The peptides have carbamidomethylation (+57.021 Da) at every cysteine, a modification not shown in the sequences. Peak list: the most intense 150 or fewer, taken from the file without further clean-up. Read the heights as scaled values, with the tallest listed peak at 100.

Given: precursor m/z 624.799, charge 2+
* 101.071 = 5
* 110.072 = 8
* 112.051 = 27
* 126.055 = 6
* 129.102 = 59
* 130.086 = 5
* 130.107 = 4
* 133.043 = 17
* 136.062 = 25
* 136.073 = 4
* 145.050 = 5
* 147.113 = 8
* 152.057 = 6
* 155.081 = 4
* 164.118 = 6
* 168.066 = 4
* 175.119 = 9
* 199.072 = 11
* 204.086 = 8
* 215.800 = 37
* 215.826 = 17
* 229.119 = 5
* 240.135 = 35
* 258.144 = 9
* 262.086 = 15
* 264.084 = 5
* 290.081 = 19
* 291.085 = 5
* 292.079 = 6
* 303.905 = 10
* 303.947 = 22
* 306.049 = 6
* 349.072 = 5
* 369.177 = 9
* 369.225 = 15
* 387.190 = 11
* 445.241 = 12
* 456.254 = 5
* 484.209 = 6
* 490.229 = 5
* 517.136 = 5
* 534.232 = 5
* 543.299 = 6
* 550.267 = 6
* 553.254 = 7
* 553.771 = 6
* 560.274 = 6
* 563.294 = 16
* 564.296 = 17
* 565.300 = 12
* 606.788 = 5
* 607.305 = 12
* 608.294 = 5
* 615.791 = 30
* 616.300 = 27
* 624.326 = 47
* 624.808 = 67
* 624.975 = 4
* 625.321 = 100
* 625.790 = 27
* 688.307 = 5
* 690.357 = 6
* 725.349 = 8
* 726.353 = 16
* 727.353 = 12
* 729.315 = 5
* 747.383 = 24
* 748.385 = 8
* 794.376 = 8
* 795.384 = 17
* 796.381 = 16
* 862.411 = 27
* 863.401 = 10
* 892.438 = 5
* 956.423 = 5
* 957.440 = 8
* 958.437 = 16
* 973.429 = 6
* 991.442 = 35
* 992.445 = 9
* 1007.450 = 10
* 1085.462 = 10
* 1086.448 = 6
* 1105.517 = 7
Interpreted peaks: 175.119 = y1+ +R | 369.225 = y3+ +PP | 456.254 = y4+ +S | 543.299 = y5+ +S | 690.357 = y6+ +F | 747.383 = y7+ +G | 862.411 = y8+ +N[Deamidated] | 991.442 = y9+ +E | 560.274 = y10++ +K | 258.144 = b2+ +EK | 387.190 = b3+ +E | 973.429 = y9-H2O+ | 240.135 = b2-H2O+ | 369.177 = b3-H2O+ | 484.209 = b4-H2O+ | 688.307 = b6-H2O+ | 615.791 = precursor-H2O++ | 748.385 = y7+ iso1 | 992.445 = y9+ iso1
Match: EKEN[Deamidated]GFSSPPR
Confidence: 99%
Matched intensity: 22%; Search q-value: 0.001; Measured neutral mass: 1247.583 Da

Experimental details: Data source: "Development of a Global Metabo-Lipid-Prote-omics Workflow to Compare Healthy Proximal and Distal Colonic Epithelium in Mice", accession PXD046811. The analysed material came from Mus musculus. Recorded for this sample: genotype: wild type; health: healthy. The digestion used trypsin. Data were collected with HCD fragmentation on Q Exactive HF-X.